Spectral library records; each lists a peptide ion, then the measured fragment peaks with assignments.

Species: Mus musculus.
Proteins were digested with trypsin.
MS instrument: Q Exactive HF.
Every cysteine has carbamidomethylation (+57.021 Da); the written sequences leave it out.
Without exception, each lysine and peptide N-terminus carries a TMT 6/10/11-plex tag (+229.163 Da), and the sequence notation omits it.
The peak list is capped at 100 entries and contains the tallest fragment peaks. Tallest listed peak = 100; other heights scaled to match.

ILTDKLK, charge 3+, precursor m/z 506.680
(120.081,6)
(132.081,1)
(136.076,15)
(155.126,4)
(156.123,4)
(157.133,3)
(158.093,2)
(159.092,7)
(159.133,2)
(161.141,1)
(173.150,6)
(175.119,6)
(175.156,3)
(176.160,3)
(181.108,2)
(185.165,1)
(186.153,9)
(188.160,5)
(199.181,1)
(201.124,2)
(209.103,11)
(229.167,4)
(230.170,100) = whole tag
(248.181,20)
(304.177,9)
(313.243,2)
(315.259,15) = a1+
(322.188,10)
(330.270,2)
(343.254,23) = b1+
(375.272,2)
(376.276,32) = y1+
(401.235,2)
(407.277,2)
(411.605,3)
(420.603,2)
(423.813,19) = y3++
(428.344,1) = a2+
(435.272,8)
(448.966,2)
(449.300,4)
(455.319,4)
(456.338,9) = b2+
(463.308,17)
(471.350,3) = y2-H2O+
(473.293,2)
(477.242,9)
(489.360,8) = y2+
(490.319,3)
(494.986,3)
(504.318,3)
(515.341,3) = b5++
(531.850,4) = y5++
(542.326,8)
(542.660,15)
(548.357,2)
(557.386,4) = b3+
(571.882,1) = b6++
(576.310,2)
(580.887,2)
(588.392,13) = y6++
(644.935,5)
(672.414,14) = b4+
(672.442,1)
(673.447,4)
(680.453,8)
(680.953,14)
(681.957,15)
(682.457,20)
(688.493,3)
(689.396,1)
(689.439,3)
(689.494,3)
(691.502,6)
(705.417,2)
(734.422,1)
(735.427,2)
(736.428,2)
(800.509,2)
(806.528,2)
(846.619,2) = y3+
(872.545,2)
(874.556,2)
(875.553,2)
(905.567,1)
(907.578,2)
(908.576,2)
(961.646,2) = y4+
(987.641,2)
(988.638,3)
(1018.652,4)
(1020.661,3)
(1021.659,5)
(1134.741,3)
(1190.768,3)
(1191.768,3)
(1201.776,4)
(1203.770,6)
(1207.792,8)
(1209.786,8)
Reliability: confident

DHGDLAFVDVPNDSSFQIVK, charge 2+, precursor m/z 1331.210
(120.081,9) = Imm-F
(138.055,2)
(158.136,1)
(173.150,6)
(176.160,4)
(186.153,5)
(188.160,3)
(191.118,1)
(195.088,3) = HG internal
(212.103,4) = PN internal
(226.119,1)
(230.171,45) = whole tag
(247.144,1) = FV internal
(247.197,4)
(248.181,5)
(272.088,1)
(273.213,10)
(276.135,5) = FQ internal
(292.104,1)
(304.028,3)
(310.105,1)
(310.114,6) = HGD internal
(313.245,1)
(327.130,13) = PND internal
(344.194,3)
(345.197,44) = b1+
(362.172,2) = FVD internal
(363.166,3) = SFQ internal
(375.272,3)
(376.276,49) = y1+
(379.125,1)
(384.198,1)
(396.152,2)
(397.135,1)
(414.163,6) = PNDS internal
(419.157,1)
(419.717,8)
(423.199,2) = HGDL internal
(450.198,1) = SSFQ internal
(454.262,12) = a2+
(465.174,1)
(466.157,3)
(474.340,2)
(475.345,24) = y2+
(482.257,16) = b2+
(483.183,3)
(493.250,1)
(494.238,3)
(501.195,1) = PNDSS internal
(504.246,1)
(539.279,13) = b3+
(556.305,5)
(557.287,1)
(574.227,1)
(582.320,4)
(588.429,16) = y3+
(600.299,4)
(613.226,2)
(620.268,1)
(636.295,7) = b4-H2O+
(641.306,3)
(648.263,4) = PNDSSF internal
(653.303,4)
(654.305,100) = b4+
(665.290,3)
(699.461,4) = y4-NH3+
(710.103,1)
(716.489,6) = y4+
(739.395,11) = a5+
(758.312,3)
(767.389,28) = b5+
(776.323,6)
(810.433,8) = a6+
(820.417,4) = b6-H2O+
(838.426,34) = b6+
(855.401,5)
(861.411,1)
(863.558,5) = y5+
(889.406,4)
(950.588,4) = y6+
(957.500,10) = a7+
(985.496,20) = b7+
(988.473,1)
(1037.620,11) = y7+
(1056.568,3) = a8+
(1084.563,8) = b8+
(1101.588,1)
(1152.647,3) = y8+
(1181.579,4) = b9-H2O+
(1199.591,43) = b9+
(1270.659,1) = a10+
(1298.659,9) = b10+
(1363.745,10) = y10+
(1462.812,4) = y11+
Reliability: fairly confident

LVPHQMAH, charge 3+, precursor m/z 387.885
(120.081,28)
(136.076,25)
(138.066,1) = y1-H2O+
(155.093,4)
(156.077,67) = y1+
(156.113,4)
(158.093,4)
(162.103,2)
(166.061,7)
(166.098,2)
(167.082,5)
(173.150,2)
(175.119,24)
(175.156,1)
(181.109,3)
(184.108,3)
(185.165,5)
(191.129,1)
(192.077,2)
(207.124,3) = PH-CO internal
(207.668,2)
(209.103,6) = y2-H2O+
(209.140,2)
(211.778,2)
(211.798,2)
(211.804,5)
(214.101,5)
(219.149,2)
(220.108,2)
(227.114,16) = y2+
(230.170,34) = whole tag
(232.111,2) = QM-CO internal
(235.083,1)
(235.119,10) = PH internal
(237.135,4)
(237.629,3)
(242.096,6)
(243.080,2)
(248.114,2)
(249.098,3)
(252.109,2)
(253.093,11)
(260.106,3) = QM internal
(266.125,6) = HQ internal
(271.177,5)
(288.203,21)
(312.139,2) = y5++
(313.133,5)
(315.259,30) = a1+
(316.726,2)
(324.723,7)
(331.143,4) = QMA internal
(334.133,2)
(338.721,7) = b4++
(342.250,3)
(342.270,4)
(343.254,78) = b1+
(347.234,9)
(349.125,3)
(350.109,1)
(352.161,2)
(358.154,4) = y3+
(361.144,1)
(362.128,3)
(363.177,3) = PHQ internal
(366.161,2)
(366.193,2)
(367.136,6)
(376.276,2)
(379.154,4)
(384.203,3)
(393.140,1)
(394.237,1) = b5-NH3++
(397.165,2) = HQM internal
(398.332,1)
(402.750,6) = b5++
(414.328,16) = a2+
(421.758,2)
(423.181,2)
(433.165,2)
(441.319,5)
(442.323,100) = b2+
(451.175,2)
(468.203,6) = y4-H2O+
(469.187,7) = y4-NH3+
(486.212,2) = y4+
(494.199,1)
(495.386,2)
(499.230,3)
(539.375,5) = b3+
(550.334,1)
(568.252,1)
(584.247,2)
(588.235,1)
(613.273,2)
(623.273,2) = y5+
(648.440,3) = a4+
(664.379,2)
(676.434,9) = b4+
(779.406,4)
Reliability: confident

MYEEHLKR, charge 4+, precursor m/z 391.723
(120.081,4)
(136.076,43) = Imm-Y
(149.023,100)
(156.123,1)
(158.092,5) = y1-NH3+
(166.061,1)
(167.034,5)
(173.150,5)
(175.119,23) = y1+
(175.156,3)
(176.082,3)
(178.134,1)
(183.149,2)
(186.153,3)
(188.091,1)
(188.160,4)
(204.077,1)
(212.534,4)
(221.103,8)
(223.155,5)
(224.641,2)
(229.167,3)
(229.186,1)
(230.170,77) = whole tag
(248.181,4)
(249.098,11)
(250.082,1)
(251.150,4)
(261.511,6) = y4+++
(266.692,5) = y2++
(267.109,4)
(272.209,2)
(273.212,38)
(280.220,3)
(294.218,3)
(298.522,3)
(301.207,2)
(313.243,3)
(323.234,24) = y3++
(330.270,1)
(331.218,1)
(332.212,1)
(333.216,20) = a1+
(336.761,2)
(350.146,2)
(359.213,2)
(360.130,1)
(360.206,2)
(360.225,2)
(361.210,53) = b1+
(367.229,2)
(376.275,10)
(378.141,5) = EEH-H2O internal
(380.193,1) = EHL internal
(383.250,4) = y4-NH3++
(386.260,9)
(396.151,1) = EEH internal
(408.291,1)
(433.297,2)
(447.279,4) = y5-H2O++
(456.285,7) = y5++
(463.230,1)
(468.990,1)
(471.349,4)
(472.343,4)
(473.330,7)
(489.359,2)
(490.345,1)
(491.343,2)
(496.279,11) = a2+
(499.344,1)
(507.857,1)
(508.358,5)
(509.363,5)
(511.801,6) = y6-H2O++
(515.351,5) = y2-NH3+
(520.806,5) = y6++
(524.274,24) = b2+
(585.428,3)
(586.413,1)
(587.429,1)
(602.337,3) = y7++
(610.378,2)
(624.394,1)
(625.321,7) = a3+
(625.394,3)
(627.403,2)
(628.403,3)
(628.435,3) = y3-NH3+
(653.317,14) = b3+
(754.364,3) = a4+
(754.439,2)
(756.445,2)
(782.359,4) = b4+
Reliability: confident